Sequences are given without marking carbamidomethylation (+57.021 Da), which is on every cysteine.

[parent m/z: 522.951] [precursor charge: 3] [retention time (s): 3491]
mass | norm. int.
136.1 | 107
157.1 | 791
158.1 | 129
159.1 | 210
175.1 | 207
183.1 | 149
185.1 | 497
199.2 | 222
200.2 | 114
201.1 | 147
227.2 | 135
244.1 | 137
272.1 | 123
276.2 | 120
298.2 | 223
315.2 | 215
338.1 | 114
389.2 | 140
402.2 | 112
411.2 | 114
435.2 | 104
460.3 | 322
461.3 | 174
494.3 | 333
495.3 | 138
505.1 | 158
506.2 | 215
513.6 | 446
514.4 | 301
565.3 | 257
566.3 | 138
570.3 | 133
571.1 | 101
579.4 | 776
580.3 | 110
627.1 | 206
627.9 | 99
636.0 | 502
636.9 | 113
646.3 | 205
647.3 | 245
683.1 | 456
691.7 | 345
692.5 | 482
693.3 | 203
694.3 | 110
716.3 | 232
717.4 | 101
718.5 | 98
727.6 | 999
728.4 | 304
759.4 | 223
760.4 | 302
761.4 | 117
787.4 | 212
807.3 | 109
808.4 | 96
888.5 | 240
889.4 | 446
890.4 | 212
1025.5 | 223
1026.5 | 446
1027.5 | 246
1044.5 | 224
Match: LAEN[Deamidated]IHELWALTR (45%) or something unlisted (55%)
Peaks accounted for: 727.6 = y12++; 157.1 = a2 or y1-H2O; 185.1 = b2; 513.6 = y8++; 691.7 = y11++; 460.3 = y4; 888.5 = y7; 1025.5 = y8; 759.4 = y6; 159.1 = imm(W); 175.1 = y1; 646.3 = y5; 389.2 = y3; 570.3 = y9++; 276.2 = y2; 411.2 = b4-H2O

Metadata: Taxon: Homo sapiens. Sample conditions: material: skeletal muscle biopsy; clinical group: healthy (no neuromuscular disorder); extract: whole tissue protein lysate, tryptic digest. For digestion, trypsin was used. Mass spectrometer: Orbitrap Fusion Lumos. Fragmentation method: HCD. Low-resolution MS/MS; allow 0.5 m/z on fragment masses.